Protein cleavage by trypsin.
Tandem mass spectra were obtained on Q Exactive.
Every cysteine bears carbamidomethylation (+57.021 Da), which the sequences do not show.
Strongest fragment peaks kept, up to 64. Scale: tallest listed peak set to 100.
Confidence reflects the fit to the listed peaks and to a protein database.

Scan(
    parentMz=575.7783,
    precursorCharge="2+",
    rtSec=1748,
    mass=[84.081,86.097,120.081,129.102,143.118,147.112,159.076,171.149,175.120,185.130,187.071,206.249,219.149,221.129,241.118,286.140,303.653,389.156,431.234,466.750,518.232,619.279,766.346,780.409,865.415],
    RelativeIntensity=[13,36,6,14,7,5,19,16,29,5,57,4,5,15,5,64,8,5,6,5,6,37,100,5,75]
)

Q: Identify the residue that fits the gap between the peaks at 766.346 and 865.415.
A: A difference of 99.069 is observed; it matches valine (V), residue mass 99.068.

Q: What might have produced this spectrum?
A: DAVVFTNNDR - 99%

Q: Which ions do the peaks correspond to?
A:
  175.120 y(1)
  518.232 y(4)
  619.279 y(5)
  766.346 y(6)
  865.415 y(7)
  187.071 b(2)
  286.140 b(3)
  159.076 a(2)
  120.081 Imm-F

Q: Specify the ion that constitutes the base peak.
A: The ion y(6) gives the peak at m/z 766.346; it corresponds to the last 6 residues (FTNNDR), charge 1+.

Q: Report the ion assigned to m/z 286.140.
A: The ion b(3) gives the peak at m/z 286.140; it corresponds to the first 3 residues (DAV), charge 1+.

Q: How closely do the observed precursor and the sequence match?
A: The mass error is +0.5 ppm, as the calculated m/z is 575.7780.